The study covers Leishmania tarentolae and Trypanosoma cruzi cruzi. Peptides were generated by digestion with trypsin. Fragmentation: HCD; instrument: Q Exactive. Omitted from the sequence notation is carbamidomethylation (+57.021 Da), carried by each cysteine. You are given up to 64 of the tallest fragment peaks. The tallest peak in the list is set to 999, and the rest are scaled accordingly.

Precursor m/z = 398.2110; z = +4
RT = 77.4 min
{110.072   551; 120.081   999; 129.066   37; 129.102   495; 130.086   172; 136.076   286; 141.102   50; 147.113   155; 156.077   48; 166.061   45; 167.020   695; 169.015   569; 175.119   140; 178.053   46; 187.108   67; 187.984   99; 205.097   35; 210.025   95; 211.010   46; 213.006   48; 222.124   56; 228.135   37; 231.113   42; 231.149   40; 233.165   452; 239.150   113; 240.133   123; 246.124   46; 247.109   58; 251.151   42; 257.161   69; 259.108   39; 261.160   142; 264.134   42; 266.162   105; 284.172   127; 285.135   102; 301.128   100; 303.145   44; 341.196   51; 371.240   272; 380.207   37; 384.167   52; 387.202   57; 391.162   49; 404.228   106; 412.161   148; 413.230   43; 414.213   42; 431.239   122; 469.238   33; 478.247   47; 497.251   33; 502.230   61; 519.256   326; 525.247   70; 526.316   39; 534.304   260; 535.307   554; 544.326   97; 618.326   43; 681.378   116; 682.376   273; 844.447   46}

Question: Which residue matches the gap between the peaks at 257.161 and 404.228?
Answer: The two peaks differ by 147.067; this matches phenylalanine (F), residue mass 147.068.

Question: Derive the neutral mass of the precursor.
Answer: Mass (neutral) 1588.815 Da, computed as (m/z − 1.00728) × 4.

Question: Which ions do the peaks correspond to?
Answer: y(1) +K 147.11; y(2) +H 284.17; y(3) +F 431.24; y(4) +I 544.33; y(5) +H 681.38; y(5)²⁺ 341.20; y(6) +Y 844.45; b(2) +KQ 257.16; b(3) +F 404.23; b(4) +D 519.26; b(5) +V 618.33; b(9)³⁺ 387.20; y(1)-H2O 129.10; y(1)-NH3 130.09; y(2)-H2O 266.16; y(3)-H2O 413.23; y(3)-NH3 414.21; y(4)-H2O 526.32; y(7)-NH3²⁺ 478.25; b(2)-H2O 239.15; b(2)-NH3 240.13; b(2)-H2O²⁺ 120.08; b(4)-NH3 502.23; int QFD 391.16; Imm-H 110.07; Imm-Y 136.08

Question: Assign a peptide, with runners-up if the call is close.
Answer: KQFDVQYHIFHK, confident

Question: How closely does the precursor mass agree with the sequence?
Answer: The mass error is -0.1 ppm, as the calculated m/z is 398.2110.

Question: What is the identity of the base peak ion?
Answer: m/z 120.081 is identified as b(2)-H2O²⁺, representing the first 2 residues (KQ), charge 2+ after loss of water.

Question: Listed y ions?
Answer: y1, y2, y3, y4, y5 and y6.

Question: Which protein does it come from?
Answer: Superoxide dismutase, putative (LtaPh_3027600, A0A640KMR3, Leishmania tarentolae), residues 75 to 86.